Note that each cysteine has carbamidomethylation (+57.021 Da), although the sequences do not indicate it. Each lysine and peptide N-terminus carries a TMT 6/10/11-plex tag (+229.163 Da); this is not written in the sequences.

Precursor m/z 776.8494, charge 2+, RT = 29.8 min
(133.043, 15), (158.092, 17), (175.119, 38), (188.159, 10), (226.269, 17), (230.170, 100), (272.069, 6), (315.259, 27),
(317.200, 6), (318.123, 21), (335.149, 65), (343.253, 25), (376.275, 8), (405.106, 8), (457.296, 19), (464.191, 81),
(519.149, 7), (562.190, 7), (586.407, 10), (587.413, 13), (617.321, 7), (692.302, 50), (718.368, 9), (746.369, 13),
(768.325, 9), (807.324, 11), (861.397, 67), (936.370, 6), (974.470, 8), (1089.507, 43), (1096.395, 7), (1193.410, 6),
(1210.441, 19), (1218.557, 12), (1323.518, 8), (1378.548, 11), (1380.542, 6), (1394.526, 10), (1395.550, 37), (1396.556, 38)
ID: LNCEDIDECR
Conf.: secure
PTMs: only the fixed ones
Error: -1.1 ppm
Bond coverage: 9 of 9
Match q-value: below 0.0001
Order not shown by the fragments: none
Explained peaks:
(133.043, 15) imm. C(cam), (158.092, 17) y1-NH3, (175.119, 38) y1, (188.159, 10) unknown, (226.269, 17) unknown, (230.170, 100) cleaved tag, (272.069, 6) unknown, (315.259, 27) a1,
(317.200, 6) unknown, (318.123, 21) y2-NH3, (335.149, 65) y2, (343.253, 25) b1, (376.275, 8) unknown, (405.106, 8) internal-CED, (457.296, 19) b2, (464.191, 81) y3,
(519.149, 7) internal-NCED, (562.190, 7) y4-NH3, (586.407, 10) unknown, (587.413, 13) unknown, (617.321, 7) b3, (692.302, 50) y5, (718.368, 9) unknown, (746.369, 13) b4,
(768.325, 9) unknown, (807.324, 11) y6, (861.397, 67) b5, (936.370, 6) y7, (974.470, 8) b6, (1089.507, 43) b7, (1096.395, 7) y8, (1193.410, 6) y9-NH3,
(1210.441, 19) y9, (1218.557, 12) b8, (1323.518, 8) unknown, (1378.548, 11) unknown, (1380.542, 6) unknown, (1394.526, 10) unknown, (1395.550, 37) unknown, (1396.556, 38) unknown

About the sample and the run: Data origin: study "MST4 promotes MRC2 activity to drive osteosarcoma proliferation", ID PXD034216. Organism: Homo sapiens. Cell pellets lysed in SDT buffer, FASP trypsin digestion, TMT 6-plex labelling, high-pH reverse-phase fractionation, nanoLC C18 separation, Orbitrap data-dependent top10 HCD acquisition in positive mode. Protease for the digest: trypsin. The peptide ions were fragmented by HCD; the mass spectrometer was Orbitrap Fusion.